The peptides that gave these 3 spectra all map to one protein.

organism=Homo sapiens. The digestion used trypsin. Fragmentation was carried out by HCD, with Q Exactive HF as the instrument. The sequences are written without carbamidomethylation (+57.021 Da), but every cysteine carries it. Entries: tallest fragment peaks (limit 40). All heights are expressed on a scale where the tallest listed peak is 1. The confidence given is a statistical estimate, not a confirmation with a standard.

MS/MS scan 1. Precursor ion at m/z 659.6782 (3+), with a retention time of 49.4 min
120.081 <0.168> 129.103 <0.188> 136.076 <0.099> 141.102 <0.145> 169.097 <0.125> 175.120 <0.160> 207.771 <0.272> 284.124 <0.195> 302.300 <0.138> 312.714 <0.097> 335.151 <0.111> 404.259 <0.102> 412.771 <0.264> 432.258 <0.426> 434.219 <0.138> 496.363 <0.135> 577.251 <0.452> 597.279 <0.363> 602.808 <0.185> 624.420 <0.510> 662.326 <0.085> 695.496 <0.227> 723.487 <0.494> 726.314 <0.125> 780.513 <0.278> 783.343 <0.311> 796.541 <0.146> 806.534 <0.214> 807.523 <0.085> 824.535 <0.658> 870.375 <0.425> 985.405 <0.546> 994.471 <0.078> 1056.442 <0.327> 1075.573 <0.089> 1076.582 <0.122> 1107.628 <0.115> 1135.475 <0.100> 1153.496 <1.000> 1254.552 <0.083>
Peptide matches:
1. LRLLQVTPADSGEYVCR: secure, 99%
Peak annotations: 175.120 is y1, 335.151 is y2, 434.219 is y3, 597.279 is y4, 783.343 is y6, 870.375 is y7, 985.405 is y8, 1056.442 is y9, 1153.496 is y10, 577.251 is y10 2+, 1254.552 is y11, 496.363 is b4, 624.420 is b5, 312.714 is b5 2+, 723.487 is b6, 824.535 is b7, 412.771 is b7 2+, 1135.475 is y10-H2O, 806.534 is b7-H2O, 404.259 is b7-NH3 2+, 695.496 is a6, 796.541 is a7, 141.102 is int(PA-CO), 169.097 is int(PA), 284.124 is int(PAD), 136.076 is Y immonium

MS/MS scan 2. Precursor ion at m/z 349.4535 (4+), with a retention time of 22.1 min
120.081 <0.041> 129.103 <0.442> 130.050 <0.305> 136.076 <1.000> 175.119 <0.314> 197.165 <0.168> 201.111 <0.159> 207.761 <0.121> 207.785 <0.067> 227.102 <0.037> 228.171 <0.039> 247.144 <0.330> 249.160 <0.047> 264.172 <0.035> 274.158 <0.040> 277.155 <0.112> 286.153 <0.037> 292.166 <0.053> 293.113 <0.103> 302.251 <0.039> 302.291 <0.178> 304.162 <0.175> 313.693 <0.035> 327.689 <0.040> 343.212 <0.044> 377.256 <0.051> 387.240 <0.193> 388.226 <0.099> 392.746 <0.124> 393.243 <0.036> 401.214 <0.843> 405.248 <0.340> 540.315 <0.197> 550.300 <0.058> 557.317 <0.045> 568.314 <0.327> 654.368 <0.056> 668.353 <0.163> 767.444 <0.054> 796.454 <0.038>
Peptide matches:
1. VKAFAHLQVPER: secure, 99%
Peak annotations: 175.119 is y1, 304.162 is y2, 401.214 is y3, 201.111 is y3 2+, 228.171 is b2, 654.368 is b6, 327.689 is b6 2+, 286.153 is y2-H2O, 120.081 is F immonium

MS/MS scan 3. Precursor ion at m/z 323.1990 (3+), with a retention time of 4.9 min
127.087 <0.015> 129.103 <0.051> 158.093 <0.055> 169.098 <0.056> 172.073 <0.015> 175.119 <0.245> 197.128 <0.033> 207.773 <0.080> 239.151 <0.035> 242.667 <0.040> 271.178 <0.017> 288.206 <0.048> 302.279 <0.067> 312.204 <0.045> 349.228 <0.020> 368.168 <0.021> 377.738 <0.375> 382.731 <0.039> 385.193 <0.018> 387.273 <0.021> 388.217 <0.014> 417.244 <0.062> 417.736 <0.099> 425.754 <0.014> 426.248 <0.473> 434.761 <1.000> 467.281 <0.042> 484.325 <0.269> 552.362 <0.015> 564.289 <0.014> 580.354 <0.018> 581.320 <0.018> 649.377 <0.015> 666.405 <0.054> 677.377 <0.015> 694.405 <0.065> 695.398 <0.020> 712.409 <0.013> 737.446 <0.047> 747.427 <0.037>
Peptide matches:
1. VNGGRPVLR: secure, 99%
Peak annotations: 175.119 is y1, 288.206 is y2, 387.273 is y3, 484.325 is y4, 242.667 is y4 2+, 349.228 is y6 2+, 377.738 is y7 2+, 434.761 is y8 2+, 581.320 is b6, 158.093 is y1-NH3, 271.178 is y2-NH3, 312.204 is y5-NH3 2+, 737.446 is y7-NH3, 426.248 is y8-NH3 2+, 564.289 is b6-NH3, 172.073 is int(NG), 197.128 is int(PV), 385.193 is int(NGGR)

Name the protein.
Basement membrane-specific heparan sulfate proteoglycan core protein (HSPG2, P98160).